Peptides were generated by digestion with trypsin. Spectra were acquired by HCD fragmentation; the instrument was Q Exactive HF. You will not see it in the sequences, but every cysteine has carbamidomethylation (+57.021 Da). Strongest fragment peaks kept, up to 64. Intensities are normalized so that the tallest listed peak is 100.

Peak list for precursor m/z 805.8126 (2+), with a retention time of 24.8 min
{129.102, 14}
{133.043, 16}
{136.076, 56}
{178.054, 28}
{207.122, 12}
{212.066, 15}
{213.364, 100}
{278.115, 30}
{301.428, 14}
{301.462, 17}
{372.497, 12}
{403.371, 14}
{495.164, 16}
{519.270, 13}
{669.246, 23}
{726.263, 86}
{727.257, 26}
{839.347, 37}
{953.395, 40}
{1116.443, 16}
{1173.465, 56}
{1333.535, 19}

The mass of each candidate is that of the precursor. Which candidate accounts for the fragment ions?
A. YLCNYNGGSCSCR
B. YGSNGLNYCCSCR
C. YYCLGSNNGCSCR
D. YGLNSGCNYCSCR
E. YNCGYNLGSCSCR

Candidate E: YNCGYNLGSCSCR. Matched b and y ions: 2 for A, 0 for B, 0 for C, 0 for D and 8 for E.

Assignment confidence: 99%
Labelled peaks:
133.043  C(cam) immonium
136.076  Y immonium
278.115  b(2)
495.164  b(4)
669.246  y(5)
726.263  y(6)
839.347  y(7)
953.395  y(8)
1116.443  y(9)
1173.465  y(10)